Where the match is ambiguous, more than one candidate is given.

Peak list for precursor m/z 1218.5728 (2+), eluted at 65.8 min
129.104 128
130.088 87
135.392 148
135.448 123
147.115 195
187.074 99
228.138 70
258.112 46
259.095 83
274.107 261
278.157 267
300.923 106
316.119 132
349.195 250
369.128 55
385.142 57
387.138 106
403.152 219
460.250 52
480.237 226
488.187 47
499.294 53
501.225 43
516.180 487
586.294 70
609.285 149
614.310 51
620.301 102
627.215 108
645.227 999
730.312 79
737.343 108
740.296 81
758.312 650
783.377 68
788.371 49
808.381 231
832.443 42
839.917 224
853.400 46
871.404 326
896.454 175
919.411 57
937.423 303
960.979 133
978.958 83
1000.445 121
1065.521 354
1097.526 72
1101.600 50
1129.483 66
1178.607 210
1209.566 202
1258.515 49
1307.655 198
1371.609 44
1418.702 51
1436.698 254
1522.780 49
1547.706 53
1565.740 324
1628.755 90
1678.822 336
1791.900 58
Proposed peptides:
  (-17.03)-QMSGEEILEEEIKEAQEMAMK (0.99)
Elemental formula: C101H166N24O39S3
Precursor error: +16.6 ppm
Matched intensity: 88%
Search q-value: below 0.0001
Precursor neutral mass: 2435.131 Da
Order taken from the database: Q1-M2, S3-G4
Labelled peaks:
y1: 147.115
y2: 278.157
y3: 349.195
y4: 480.237
y5: 609.285
y6: 737.343
y7: 808.381
y8: 937.423
y9: 1065.521
y10: 1178.607
y11: 1307.655
y12: 1436.698
y13: 1565.740
y13^2: 783.377
y14: 1678.822
y14^2: 839.917
y15: 1791.900
y15^2: 896.454
y16^2: 960.979
y19^2: 1097.526
b4: 387.138
b5: 516.180
b6: 645.227
b7: 758.312
b8: 871.404
b9: 1000.445
b10: 1129.483
b12: 1371.609
b14: 1628.755
b17^2: 978.958
y1-18: 129.104
y1-17: 130.088
y8-18: 919.411
y12-18: 1418.702
b4-18: 369.128
b6-18: 627.215
b7-18: 740.296
a5: 488.187
a7: 730.312
precursor-18^2: 1209.566
int. GE: 187.074
int. QE: 258.112
int. EE: 259.095
int. SGE: 274.107
int. GEE: 316.119
int. SGEE: 403.152
int. LEEE: 501.225

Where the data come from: Conditions of this sample: material: bacterial cells; medium: meat simulation medium; time: exponential growth phase. Proteolysis was carried out with trypsin. The fragmentation method was HCD, and the measurements were made on Q Exactive HF-X.